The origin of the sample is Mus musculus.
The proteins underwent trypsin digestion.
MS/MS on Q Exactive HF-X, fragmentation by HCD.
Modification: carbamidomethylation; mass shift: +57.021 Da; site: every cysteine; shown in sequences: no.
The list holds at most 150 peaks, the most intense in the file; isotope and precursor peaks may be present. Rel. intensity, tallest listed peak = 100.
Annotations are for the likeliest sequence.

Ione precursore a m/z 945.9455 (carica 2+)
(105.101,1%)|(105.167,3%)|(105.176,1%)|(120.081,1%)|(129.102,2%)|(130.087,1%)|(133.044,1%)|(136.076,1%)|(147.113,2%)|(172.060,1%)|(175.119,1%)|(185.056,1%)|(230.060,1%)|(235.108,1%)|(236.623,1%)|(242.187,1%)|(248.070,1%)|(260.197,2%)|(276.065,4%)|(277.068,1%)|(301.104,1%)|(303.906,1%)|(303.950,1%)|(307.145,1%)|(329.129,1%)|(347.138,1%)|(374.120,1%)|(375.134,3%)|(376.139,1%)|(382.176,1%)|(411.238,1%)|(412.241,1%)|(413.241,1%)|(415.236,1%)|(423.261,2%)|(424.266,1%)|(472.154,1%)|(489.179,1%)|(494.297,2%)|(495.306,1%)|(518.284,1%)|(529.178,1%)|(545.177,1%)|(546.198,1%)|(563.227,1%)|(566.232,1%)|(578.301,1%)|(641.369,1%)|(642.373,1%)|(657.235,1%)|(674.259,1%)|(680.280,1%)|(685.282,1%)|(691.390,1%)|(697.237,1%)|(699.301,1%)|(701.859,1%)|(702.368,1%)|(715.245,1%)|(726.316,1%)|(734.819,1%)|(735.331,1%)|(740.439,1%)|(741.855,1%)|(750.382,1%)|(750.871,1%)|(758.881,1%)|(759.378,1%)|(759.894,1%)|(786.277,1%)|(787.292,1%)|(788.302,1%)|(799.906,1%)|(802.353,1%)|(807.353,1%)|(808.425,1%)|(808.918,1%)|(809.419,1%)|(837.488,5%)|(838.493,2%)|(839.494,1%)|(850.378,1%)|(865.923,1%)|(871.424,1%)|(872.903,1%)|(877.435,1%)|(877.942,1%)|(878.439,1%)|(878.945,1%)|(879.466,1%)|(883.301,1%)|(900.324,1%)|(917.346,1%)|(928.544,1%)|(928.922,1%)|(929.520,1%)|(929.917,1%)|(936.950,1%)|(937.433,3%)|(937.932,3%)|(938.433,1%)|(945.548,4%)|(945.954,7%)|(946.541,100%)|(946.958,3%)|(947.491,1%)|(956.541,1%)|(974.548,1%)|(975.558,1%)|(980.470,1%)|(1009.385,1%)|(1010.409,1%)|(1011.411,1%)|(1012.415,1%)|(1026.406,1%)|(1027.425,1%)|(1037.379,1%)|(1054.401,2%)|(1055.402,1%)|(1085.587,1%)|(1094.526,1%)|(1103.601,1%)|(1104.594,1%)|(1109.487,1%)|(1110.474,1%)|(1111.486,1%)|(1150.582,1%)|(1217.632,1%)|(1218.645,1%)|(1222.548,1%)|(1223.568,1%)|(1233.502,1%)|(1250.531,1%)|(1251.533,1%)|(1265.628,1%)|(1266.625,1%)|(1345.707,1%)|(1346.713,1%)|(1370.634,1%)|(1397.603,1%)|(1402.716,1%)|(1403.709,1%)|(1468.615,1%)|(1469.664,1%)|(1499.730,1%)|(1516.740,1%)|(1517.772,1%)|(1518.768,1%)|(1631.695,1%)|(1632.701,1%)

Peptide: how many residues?
Residue count: 16.

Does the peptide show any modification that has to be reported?
No modifications to list.

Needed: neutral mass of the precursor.
The value is 1889.876 Da, the product of (m/z − 1.00728) and 2.

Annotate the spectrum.
y1 at 147.113 | y2 at 260.197 | y3 at 423.261 | y4 at 494.297 | y5 at 641.369 | y6 at 740.439 | y7 at 837.488 | y8 at 974.548 | y9 at 1103.601 | y10 at 1217.632 | y11 at 1345.707 | y12 at 1402.716 | y12 2+ at 701.859 | y13 at 1516.740 | y13 2+ at 758.881 | y14 2+ at 808.425 | y15 2+ at 865.923 | b2 at 276.065 | b3 at 375.134 | b4 at 489.179 | b5 at 546.198 | b6 at 674.259 | b8 at 917.346 | b9 at 1054.401 | b11 at 1250.531 | b12 at 1397.603 | b12 2+ at 699.301 | b13 at 1468.615 | b13 2+ at 734.819 | b14 at 1631.695 | b15 2+ at 872.903 | y1-H2O at 129.102 | y1-NH3 at 130.087 | y2-H2O at 242.187 | y9-H2O at 1085.587 | y13-NH3 at 1499.730 | y14-NH3 2+ at 799.906 | b4-NH3 at 472.154 | b5-NH3 at 529.178 | b6-NH3 at 657.235 | b8-NH3 at 900.324 | b9-NH3 at 1037.379 | b11-NH3 at 1233.502 | b14-H2O 2+ at 807.353 | a1 at 133.044 | a2 at 248.070 | a3 at 347.138 | a9 at 1026.406 | prec-H2O 2+ at 936.950 | prec-NH3 2+ at 937.433 | internal-AY at 235.108 | internal-FAY at 382.176 | internal-PVFA at 415.236 | internal-PVFAY at 578.301 | imm F at 120.081 | imm Y at 136.076 | b2 iso1 at 277.068 | b3 iso1 at 376.139 | y3 iso1 at 424.266 | y5 iso1 at 642.373 | y13 2+ iso1 at 759.378 | y7 iso1 at 838.493 | y7 iso2 at 839.494 | prec-NH3 2+ iso1 at 937.932 | prec-NH3 2+ iso2 at 938.433 | y8 iso1 at 975.558 | b9 iso1 at 1055.402 | y10 iso1 at 1218.645 | b11 iso1 at 1251.533 | y11 iso1 at 1346.713 | y12 iso1 at 1403.709 | b14 iso1 at 1632.701

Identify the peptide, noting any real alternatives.
CDVNGQNEHPVFAYLK
Confidence in the match: 99%

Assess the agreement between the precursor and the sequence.
m/z (calc) = 945.9438; error = +1.8 ppm.

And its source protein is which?
Glutathione peroxidase 2 (Gpx2, Q9JHC0), residues 105 to 120.